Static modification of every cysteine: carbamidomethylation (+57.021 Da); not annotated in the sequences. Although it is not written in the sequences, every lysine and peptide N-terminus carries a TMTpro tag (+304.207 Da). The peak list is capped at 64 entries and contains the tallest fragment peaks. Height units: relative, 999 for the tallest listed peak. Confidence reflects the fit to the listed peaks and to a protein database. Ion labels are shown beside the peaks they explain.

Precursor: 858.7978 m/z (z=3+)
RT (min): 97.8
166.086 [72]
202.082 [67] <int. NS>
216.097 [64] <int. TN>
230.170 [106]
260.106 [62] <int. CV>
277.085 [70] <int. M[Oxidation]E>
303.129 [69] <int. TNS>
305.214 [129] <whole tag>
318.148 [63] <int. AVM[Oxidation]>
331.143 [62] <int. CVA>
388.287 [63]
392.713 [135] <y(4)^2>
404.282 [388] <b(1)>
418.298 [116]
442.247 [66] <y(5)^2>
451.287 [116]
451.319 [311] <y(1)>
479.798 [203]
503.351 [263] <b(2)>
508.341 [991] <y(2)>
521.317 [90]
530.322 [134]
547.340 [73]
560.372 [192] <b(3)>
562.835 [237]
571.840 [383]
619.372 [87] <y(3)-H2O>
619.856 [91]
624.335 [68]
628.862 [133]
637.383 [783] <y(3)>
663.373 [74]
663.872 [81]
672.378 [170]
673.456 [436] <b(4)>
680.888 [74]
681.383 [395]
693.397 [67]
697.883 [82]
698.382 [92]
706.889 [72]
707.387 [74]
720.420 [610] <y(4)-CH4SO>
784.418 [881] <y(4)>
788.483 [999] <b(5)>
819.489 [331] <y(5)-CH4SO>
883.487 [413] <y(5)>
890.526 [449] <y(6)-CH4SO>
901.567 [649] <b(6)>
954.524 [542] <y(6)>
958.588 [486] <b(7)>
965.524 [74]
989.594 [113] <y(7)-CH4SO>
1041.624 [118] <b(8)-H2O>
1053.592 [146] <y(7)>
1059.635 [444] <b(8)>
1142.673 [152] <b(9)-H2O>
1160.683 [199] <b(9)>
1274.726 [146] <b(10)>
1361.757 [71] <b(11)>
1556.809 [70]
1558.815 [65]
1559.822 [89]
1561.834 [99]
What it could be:
1. VVGIDLGTTNSCVAVM[Oxidation]EGK: almost certain
Formula: C97[13C]14H190N24[15N]4O36S2 | Monoisotopic mass: 2573.3690 Da | Protein: Stress-70 protein, mitochondrial (HSPA9, P38646) | Termini: one end was not made by the enzyme | Order not shown by the fragments: none

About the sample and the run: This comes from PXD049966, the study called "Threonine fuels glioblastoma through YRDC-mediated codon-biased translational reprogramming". Source organism: Homo sapiens. Conditions of this sample: strain: GSC456; material: glioblastoma stem cells; health: glioblastoma; fraction: 04. The proteins had been digested by trypsin. MS instrument: Orbitrap Fusion Lumos | fragmentation: HCD.